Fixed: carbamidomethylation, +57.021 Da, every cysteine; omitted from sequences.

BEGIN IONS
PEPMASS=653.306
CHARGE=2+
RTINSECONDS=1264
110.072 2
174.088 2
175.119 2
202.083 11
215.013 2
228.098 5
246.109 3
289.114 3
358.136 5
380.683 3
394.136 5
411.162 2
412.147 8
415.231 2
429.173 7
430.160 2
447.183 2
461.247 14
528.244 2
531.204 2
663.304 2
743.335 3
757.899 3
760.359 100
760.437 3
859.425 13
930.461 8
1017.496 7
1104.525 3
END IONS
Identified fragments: 174.09 -> a2, 175.12 -> y1, 202.08 -> b2, 228.10 -> internal-SSA-H2O, 246.11 -> internal-SSA, 289.11 -> b3, 358.14 -> b4-H2O, 380.68 -> y7++, 429.17 -> b5-H2O, 430.16 -> b5-NH3, 447.18 -> b5, 461.25 -> y4, 528.24 -> b6-H2O, 663.30 -> y6, 743.34 -> y7-NH3, 760.36 -> y7, 859.43 -> y8, 930.46 -> y9, 1017.50 -> y10, 1104.53 -> y11
Sequences that fit: {"SNSSAVPSDSQAR": "secure, 99%"}
Mods: none; Formula: C50H84N18O23; Calculated monoisotopic mass: 1304.5957 Da; Explained intensity: 87%; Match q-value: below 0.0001; Order taken from the database: S1-N2, S8-D9, S10-A12

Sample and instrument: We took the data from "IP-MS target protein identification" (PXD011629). Sample details: material: SDS-PAGE gel band of immunoprecipitate; treatment: immunoprecipitation with monoclonal antibody; extract: antibody pull-down, in-gel digest. Digestion: trypsin. Fragment ions were generated by HCD.